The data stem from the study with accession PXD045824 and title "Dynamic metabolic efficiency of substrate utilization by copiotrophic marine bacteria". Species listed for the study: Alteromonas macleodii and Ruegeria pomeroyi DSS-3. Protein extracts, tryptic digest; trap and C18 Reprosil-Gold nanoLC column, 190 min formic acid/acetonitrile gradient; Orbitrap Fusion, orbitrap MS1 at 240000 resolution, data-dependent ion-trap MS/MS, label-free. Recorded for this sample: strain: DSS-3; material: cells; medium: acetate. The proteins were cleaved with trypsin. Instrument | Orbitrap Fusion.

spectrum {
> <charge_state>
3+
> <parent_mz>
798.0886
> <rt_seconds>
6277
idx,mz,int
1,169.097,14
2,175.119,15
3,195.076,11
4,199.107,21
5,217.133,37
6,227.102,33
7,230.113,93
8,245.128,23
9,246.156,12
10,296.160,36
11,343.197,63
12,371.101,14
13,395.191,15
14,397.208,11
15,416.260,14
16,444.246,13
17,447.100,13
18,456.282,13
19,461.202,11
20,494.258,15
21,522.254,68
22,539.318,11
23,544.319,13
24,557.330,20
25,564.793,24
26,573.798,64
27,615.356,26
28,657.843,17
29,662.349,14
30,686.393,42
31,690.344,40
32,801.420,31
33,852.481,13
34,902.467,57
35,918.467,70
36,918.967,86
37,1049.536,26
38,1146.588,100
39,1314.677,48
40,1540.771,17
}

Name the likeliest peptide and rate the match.
1) TQLITPPTPEPAPFTDAAQAVAR 99%

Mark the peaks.
1146.588,y11
230.113,b2
918.967,y18++ iso1
918.467,y18++
522.254,int PPTPE
573.798,y11++
343.197,b3
902.467,y9
1314.677,y13
686.393,y7
217.133,int PF-CO
296.160,int TPP
227.102,int PE
801.420,y8
1049.536,y10
615.356,y6
564.793,y11-H2O++
245.128,int PF
199.107,int TP
557.330,b5
1540.771,y15
657.843,y13++
395.191,int PEPA
175.119,y1
416.260,y4
169.097,int PA
456.282,b4
544.319,y5
852.481,b8
246.156,y2
461.202,int PFTD
397.208,int TPPT
539.318,b5-H2O

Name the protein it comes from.
AMP nucleosidase (amn, Q5LM19, Ruegeria pomeroyi), residues 2 to 24.